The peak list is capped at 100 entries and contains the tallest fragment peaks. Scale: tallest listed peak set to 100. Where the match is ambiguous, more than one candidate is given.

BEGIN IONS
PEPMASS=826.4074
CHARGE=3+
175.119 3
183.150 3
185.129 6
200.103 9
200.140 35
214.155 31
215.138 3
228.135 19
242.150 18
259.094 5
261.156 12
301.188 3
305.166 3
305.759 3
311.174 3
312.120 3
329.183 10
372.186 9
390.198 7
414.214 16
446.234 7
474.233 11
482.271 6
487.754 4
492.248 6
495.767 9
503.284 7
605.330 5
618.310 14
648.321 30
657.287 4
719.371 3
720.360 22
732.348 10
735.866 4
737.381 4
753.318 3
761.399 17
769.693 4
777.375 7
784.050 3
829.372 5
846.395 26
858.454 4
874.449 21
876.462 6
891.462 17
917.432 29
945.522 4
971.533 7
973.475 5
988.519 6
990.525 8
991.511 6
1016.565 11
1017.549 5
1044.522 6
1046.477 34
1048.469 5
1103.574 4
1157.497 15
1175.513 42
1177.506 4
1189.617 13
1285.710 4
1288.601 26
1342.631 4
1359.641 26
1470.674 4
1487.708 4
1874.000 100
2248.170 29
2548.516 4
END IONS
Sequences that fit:
1) LASYLDK(+100.02)VQALEEANNDLENK, good
Modified residues: succinylation on K7 | Elemental formula: C106H169N27O41 | Precursor error: +1.4 ppm | Cleavages seen: 14 of 20 | Residues the ladder does not order: L1-A2, S3-K7, N20-K21
Fragment ions: 185.13 [b2], 261.16 [y2], 372.19 [y3-H2O], 390.20 [y3], 446.23 [b7²⁺], 495.77 [b8²⁺], 503.28 [y4], 618.31 [y5], 732.35 [y6], 829.37 [y7-NH3], 846.40 [y7], 891.46 [b7], 917.43 [y8], 973.48 [b8-NH3], 990.53 [b8], 1044.52 [b18²⁺], 1046.48 [y9], 1157.50 [y10-H2O], 1175.51 [y10], 1189.62 [b10], 1288.60 [y11], 1342.63 [y12-NH3], 1359.64 [y12], 1470.67 [y13-NH3], 1487.71 [y13]

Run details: The sample analysed here came from Pseudomonas aeruginosa BWHPSA046. Sample details: strain: PAO1; material: total cell lysate; extract: streptavidin enrichment of desthiobiotin-clicked proteins. Proteolysis: trypsin. For these measurements the instrument was Q Exactive Plus. Charge deconvolution was applied to those fragments whose charge was readable.